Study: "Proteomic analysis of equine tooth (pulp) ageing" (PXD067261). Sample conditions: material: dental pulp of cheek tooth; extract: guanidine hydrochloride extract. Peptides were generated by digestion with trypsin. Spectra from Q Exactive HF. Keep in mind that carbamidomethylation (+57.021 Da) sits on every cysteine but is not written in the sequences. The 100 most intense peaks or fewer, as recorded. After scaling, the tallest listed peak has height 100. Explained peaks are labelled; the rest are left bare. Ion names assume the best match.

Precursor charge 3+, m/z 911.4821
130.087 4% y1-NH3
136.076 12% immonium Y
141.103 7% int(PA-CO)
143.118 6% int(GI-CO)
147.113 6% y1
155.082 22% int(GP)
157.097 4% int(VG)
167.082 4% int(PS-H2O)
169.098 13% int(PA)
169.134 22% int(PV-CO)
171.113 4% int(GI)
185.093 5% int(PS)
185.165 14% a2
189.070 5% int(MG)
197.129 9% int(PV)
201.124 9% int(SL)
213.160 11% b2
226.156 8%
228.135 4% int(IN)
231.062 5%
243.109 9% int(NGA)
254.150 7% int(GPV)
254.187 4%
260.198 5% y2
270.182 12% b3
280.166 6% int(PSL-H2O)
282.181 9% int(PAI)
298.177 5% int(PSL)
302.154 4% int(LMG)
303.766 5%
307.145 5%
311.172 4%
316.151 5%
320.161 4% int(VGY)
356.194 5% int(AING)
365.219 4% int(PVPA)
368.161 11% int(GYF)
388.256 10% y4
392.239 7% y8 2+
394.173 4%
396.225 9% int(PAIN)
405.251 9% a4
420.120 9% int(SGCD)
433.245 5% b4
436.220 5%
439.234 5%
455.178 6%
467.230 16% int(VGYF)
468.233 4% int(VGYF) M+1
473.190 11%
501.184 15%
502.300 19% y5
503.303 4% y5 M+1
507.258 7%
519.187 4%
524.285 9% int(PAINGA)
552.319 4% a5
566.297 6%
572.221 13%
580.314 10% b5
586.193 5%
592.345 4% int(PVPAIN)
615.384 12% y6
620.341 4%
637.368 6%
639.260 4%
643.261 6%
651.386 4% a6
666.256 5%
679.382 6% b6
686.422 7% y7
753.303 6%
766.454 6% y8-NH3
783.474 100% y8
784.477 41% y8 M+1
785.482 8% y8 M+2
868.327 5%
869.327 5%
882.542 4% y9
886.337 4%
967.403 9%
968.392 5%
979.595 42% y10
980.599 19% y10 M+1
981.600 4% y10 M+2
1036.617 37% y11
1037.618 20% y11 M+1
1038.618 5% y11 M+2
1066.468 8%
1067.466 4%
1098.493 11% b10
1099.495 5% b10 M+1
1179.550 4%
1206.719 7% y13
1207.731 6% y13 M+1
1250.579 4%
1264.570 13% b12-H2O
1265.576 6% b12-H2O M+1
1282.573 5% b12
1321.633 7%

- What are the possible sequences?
  IVGYFVSGCDPSLMGIGPVPAINGALK [0.99]